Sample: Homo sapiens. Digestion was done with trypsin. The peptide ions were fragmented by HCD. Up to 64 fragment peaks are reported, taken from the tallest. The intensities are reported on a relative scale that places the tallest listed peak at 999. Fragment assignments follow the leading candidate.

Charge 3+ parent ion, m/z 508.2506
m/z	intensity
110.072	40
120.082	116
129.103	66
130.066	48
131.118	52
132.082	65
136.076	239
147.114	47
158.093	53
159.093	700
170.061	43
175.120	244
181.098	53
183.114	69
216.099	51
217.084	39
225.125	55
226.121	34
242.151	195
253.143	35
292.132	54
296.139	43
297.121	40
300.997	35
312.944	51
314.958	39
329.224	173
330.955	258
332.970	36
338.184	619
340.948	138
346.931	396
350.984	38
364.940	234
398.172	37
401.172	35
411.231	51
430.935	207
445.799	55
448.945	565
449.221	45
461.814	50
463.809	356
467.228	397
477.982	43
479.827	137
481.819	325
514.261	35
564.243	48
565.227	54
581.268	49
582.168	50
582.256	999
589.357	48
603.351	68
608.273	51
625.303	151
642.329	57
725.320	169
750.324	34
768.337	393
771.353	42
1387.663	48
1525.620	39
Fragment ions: {"136.076": "Y immonium", "158.093": "y1-NH3", "159.093": "W immonium", "175.120": "y1", "216.099": "int(NT)", "225.125": "b2-NH3", "242.151": "b2", "338.184": "y2", "449.221": "y3-H2O", "467.228": "y3", "564.243": "y4-H2O", "565.227": "y4-NH3", "582.256": "y4", "625.303": "b6-NH3", "642.329": "b6", "750.324": "y5-H2O", "768.337": "y5"}
Best candidate: LQANTNLWN(deam)EYR - almost certain
Modified residues: deamidation on N9
Calculated monoisotopic mass: 1521.7212 Da
Mass error: +5.7 ppm
Taxon: Homo sapiens
Observed mass: 1521.730 Da
Stretches of unproven order: L1-Q2, A3-N6